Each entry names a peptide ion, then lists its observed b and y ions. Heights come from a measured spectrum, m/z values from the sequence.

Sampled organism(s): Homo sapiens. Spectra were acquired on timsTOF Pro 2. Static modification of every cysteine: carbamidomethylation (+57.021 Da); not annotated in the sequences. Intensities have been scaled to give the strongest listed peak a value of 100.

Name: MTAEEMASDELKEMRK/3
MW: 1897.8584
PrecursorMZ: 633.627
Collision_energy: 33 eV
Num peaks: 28
233.095 26 b2
402.742 13 y6^2+
433.175 15 b4
434.254 13 y3
467.263 37 y7^2+
524.776 26 y8^2+
562.218 22 b5
563.297 45 y4
568.292 26 y9^2+
603.811 22 y10^2+
669.331 52 y11^2+
691.392 35 y5
693.258 14 b6
733.313 7 b13^2+
733.853 100 y12^2+
764.295 20 b7
798.374 39 y13^2+
798.833 7 b14^2+
804.476 18 y6
833.892 68 y14^2+
876.884 21 b15^2+
884.416 60 y15^2+
933.519 25 y7
966.354 3 b9
1048.546 15 y8
1135.578 15 y9
1206.615 17 y10
1337.655 3 y11

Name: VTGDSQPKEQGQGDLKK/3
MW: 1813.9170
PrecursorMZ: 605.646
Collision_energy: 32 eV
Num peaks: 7
614.338 35 y11^2+
721.884 53 y13^2+
745.420 64 y7
807.908 71 y15^2+
858.432 100 y16^2+
1002.521 47 y9
1227.669 16 y11

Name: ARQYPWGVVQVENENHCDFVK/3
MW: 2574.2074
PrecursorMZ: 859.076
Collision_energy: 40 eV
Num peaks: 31
147.113 4 y1
246.181 31 y2
403.187 46 y6^2+
430.214 38 b7^2+
479.748 92 b8^2+
519.267 54 b4
529.283 45 b9^2+
593.312 46 b10^2+
642.846 44 b11^2+
668.307 28 y5
695.806 44 y11^2+
707.367 34 b12^2+
764.389 28 b13^2+
802.399 31 b6
805.366 39 y6
809.370 24 y13^2+
858.904 38 y14^2+
859.421 100 b7
919.409 39 y7
958.489 17 b8
1048.452 28 y8
1057.558 20 b9
1091.990 63 b18^2+
1162.495 30 y9
1165.524 27 b19^2+
1185.616 23 b10
1215.058 16 b20^2+
1284.685 31 b11
1291.537 25 y10
1390.606 15 y11
1518.664 27 y12

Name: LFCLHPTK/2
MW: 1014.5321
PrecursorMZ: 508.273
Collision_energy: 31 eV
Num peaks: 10
248.160 51 y2
345.213 100 y3
421.190 64 b3
482.272 51 y4
534.274 55 b4
595.356 54 y5
671.333 55 b5
755.387 65 y6
869.434 30 b7
902.455 64 y7